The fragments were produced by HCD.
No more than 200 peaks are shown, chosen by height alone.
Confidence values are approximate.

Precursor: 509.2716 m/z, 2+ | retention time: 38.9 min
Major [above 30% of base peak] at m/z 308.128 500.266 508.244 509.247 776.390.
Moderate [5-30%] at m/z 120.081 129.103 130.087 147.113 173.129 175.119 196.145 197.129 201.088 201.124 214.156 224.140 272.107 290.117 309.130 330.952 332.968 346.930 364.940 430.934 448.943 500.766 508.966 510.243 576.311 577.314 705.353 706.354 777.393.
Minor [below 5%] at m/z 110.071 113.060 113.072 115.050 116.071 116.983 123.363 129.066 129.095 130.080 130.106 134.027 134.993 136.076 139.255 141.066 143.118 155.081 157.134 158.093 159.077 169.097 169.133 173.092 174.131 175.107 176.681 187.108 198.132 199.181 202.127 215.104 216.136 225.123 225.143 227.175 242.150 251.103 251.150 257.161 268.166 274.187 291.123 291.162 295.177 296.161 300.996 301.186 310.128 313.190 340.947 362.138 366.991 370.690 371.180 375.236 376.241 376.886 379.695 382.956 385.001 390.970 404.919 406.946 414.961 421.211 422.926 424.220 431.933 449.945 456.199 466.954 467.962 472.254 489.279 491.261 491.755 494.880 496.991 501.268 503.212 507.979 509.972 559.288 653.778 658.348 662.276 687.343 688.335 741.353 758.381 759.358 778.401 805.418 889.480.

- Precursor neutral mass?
  1016.529 Da, calculated as (m/z − 1.00728) × 2.

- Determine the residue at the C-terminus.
  Arginine, written R.

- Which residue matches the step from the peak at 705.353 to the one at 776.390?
  That is a gap of 71.037, so it matches alanine (A) (residue mass 71.037).

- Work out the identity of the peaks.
  175.119 y1+, 274.187 y2+, 375.236 y3+, 489.279 y4+, 576.311 y5+, 705.353 y6+, 776.390 y7+, 889.480 y8+, 242.150 b2+, 313.190 b3+, 158.093 y1-NH3+, 257.161 y2-NH3+, 472.254 y4-NH3+, 559.288 y5-NH3+, 687.343 y6-H2O+, 758.381 y7-H2O+, 759.358 y7-NH3+, 379.695 y7-H2O++, 224.140 b2-H2O+, 225.123 b2-NH3+, 295.177 b3-H2O+, 296.161 b3-NH3+, 424.220 b4-H2O+, 214.156 a2+, 500.266 prec-H2O++, 225.143 b2-H2O+ M+1, 500.766 prec-H2O++ M+1, 501.268 prec-H2O++ M+2, 577.314 y5+ M+1, 706.354 y6+ M+1, 777.393 y7+ M+1, 778.401 y7+ M+2

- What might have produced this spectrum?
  {"QLAESNTVR": "99%"}

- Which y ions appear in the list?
  y1, y2, y3, y4, y5, y6, y7 and y8.